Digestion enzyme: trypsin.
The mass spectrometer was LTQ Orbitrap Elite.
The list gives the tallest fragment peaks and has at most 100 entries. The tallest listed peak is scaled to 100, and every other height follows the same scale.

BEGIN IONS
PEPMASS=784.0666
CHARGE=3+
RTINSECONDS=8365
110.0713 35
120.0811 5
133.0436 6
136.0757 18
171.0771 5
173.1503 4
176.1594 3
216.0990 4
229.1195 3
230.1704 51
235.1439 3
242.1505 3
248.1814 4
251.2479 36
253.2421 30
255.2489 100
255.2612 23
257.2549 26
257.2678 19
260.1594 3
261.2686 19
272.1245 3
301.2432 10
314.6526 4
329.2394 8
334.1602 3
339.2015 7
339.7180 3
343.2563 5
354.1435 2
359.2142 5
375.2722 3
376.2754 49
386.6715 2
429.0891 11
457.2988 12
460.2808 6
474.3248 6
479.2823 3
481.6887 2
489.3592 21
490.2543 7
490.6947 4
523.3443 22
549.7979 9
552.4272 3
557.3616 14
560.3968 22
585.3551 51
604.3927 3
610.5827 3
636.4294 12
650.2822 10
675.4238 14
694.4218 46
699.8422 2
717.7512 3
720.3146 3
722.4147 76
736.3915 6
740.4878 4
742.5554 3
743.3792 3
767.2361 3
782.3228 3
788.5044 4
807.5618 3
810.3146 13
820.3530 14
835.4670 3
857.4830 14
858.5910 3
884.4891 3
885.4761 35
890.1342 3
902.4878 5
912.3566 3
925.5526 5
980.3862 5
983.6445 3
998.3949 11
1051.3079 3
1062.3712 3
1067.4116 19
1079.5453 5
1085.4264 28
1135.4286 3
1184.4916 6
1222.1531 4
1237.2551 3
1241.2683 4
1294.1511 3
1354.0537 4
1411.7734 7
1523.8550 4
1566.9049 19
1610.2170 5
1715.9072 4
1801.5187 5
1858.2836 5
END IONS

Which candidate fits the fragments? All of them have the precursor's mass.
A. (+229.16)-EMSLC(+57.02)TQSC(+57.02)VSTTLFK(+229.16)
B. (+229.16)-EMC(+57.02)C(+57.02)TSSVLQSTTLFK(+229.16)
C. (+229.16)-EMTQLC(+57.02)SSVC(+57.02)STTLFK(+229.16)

(+229.16)-EMC(+57.02)C(+57.02)TSSVLQSTTLFK(+229.16), option B.

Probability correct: 99%
Peak labels: 120.0811 = Imm-F; 133.0436 = Imm-C(cam); 230.1704 = cleaved tag; 359.2142 = b1; 376.2754 = y1; 490.2543 = b2; 523.3443 = y2; 636.4294 = y3; 650.2822 = b3; 782.3228 = a4; 810.3146 = b4; 925.5526 = y6; 980.3862 = b6-H2O; 998.3949 = b6; 1067.4116 = b7-H2O; 1085.4264 = b7; 1184.4916 = b8; 1523.8550 = y12-NH3